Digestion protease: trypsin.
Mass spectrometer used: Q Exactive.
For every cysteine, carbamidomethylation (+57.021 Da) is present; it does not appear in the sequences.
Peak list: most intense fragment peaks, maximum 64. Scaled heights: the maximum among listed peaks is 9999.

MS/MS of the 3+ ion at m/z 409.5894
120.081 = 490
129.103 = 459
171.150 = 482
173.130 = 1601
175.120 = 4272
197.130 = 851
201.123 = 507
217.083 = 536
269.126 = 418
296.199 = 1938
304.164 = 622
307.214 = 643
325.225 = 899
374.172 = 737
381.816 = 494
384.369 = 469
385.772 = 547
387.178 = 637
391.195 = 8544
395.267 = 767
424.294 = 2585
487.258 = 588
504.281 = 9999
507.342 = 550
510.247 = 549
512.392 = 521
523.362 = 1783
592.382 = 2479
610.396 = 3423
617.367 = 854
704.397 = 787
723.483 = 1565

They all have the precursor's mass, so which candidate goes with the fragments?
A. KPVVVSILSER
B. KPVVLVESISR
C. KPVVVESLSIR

A, i.e. KPVVVSILSER. How many b and y ions does each candidate match? 11 for A, 3 for B and 5 for C.

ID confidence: 99%
Annotation: y1 (175.120), y2 (304.164), y3 (391.195), y4 (504.281), y5 (617.367), y6 (704.397), b3 (325.225), b4 (424.294), b5 (523.362), b6 (610.396), b7 (723.483), y3-NH3 (374.172), y4-NH3 (487.258), b3-H2O (307.214), b6-H2O (592.382), SI-CO internal (173.130), PV internal (197.130), SI internal (201.123), SE internal (217.083), PVV internal (296.199), PVVV internal (395.267)